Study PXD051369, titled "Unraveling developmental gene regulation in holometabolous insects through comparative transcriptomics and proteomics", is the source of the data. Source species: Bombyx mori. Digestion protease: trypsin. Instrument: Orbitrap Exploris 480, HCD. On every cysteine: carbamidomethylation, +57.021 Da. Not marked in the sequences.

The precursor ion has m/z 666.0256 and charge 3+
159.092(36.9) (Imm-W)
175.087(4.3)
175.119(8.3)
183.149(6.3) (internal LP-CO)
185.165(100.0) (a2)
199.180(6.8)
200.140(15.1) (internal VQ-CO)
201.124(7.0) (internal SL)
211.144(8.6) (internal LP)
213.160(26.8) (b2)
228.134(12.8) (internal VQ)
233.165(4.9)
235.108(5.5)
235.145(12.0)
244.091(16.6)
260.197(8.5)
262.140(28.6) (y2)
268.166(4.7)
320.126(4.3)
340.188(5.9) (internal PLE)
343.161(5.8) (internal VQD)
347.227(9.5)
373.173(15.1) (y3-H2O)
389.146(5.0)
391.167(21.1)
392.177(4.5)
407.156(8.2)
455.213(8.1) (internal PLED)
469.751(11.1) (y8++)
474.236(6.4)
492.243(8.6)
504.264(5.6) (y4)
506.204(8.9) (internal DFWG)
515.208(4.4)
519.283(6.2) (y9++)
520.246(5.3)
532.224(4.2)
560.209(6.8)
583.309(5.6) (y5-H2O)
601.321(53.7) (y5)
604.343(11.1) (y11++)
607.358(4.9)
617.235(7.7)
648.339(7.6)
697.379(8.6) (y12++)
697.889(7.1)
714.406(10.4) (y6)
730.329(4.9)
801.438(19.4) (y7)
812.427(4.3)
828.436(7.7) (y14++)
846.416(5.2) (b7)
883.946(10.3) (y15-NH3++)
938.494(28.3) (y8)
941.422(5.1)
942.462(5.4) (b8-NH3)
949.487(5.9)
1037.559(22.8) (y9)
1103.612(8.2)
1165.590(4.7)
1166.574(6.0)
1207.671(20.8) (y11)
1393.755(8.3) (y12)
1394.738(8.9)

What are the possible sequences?
  IVQDFWGIVHSLPLEDK	99%

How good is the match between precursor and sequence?
The expected m/z is 666.0228, making the error +4.2 ppm.

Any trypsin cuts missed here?
Count: 0.